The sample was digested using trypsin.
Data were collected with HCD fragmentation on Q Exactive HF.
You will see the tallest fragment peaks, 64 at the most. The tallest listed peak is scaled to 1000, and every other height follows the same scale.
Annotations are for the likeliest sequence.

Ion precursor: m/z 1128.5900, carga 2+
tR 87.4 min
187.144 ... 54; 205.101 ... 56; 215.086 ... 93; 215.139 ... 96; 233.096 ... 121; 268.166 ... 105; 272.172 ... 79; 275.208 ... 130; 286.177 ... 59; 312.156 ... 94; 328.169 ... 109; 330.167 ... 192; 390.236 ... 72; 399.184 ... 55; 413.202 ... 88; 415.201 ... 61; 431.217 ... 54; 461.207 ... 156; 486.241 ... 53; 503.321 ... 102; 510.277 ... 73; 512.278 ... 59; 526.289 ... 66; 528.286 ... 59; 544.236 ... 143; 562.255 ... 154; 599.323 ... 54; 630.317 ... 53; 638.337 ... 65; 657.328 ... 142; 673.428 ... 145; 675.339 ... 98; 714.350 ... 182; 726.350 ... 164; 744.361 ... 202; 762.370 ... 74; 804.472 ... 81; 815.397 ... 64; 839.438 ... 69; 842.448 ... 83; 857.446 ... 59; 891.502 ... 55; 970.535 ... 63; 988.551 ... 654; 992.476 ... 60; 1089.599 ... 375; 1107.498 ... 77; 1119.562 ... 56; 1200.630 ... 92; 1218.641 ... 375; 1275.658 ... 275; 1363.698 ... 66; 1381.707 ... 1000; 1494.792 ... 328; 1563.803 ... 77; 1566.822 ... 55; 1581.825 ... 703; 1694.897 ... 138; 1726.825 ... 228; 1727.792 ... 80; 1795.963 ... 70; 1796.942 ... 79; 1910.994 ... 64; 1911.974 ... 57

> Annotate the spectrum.
275.208 y2
390.236 y3
503.321 y4
673.428 y6
804.472 y7
891.502 y8
988.551 y9
1089.599 y10
1218.641 y11
1381.707 y12
1494.792 y13
1581.825 y14
1694.897 y15
1795.963 y16
1910.994 y17
233.096 b2
461.207 b4
562.255 b5
675.339 b6
762.370 b7
970.535 y9-18
1200.630 y11-18
1363.698 y12-18
1563.803 y14-18
839.438 y15-17^2
215.086 b2-18
328.169 b3-18
657.328 b6-18
744.361 b7-18
857.446 b8-18
205.101 a2
187.144 internal-TL-28
215.139 internal-TL
312.156 internal-TLD-18
330.167 internal-TLD
431.217 internal-TLDT
486.241 internal-PSMGL
599.323 internal-PSMGLL

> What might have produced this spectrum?
MTLDTLSIYETPSMGLLDKK, probability 99%

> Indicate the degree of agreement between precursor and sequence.
m/z calculated: 1128.5787. Resulting error: +10.0 ppm.

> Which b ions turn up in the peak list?
b2, b4, b5, b6 and b7.

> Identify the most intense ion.
You are looking at y12 at m/z 1381.707, which corresponds to the last 12 residues (YETPSMGLLDKK), charge 1+.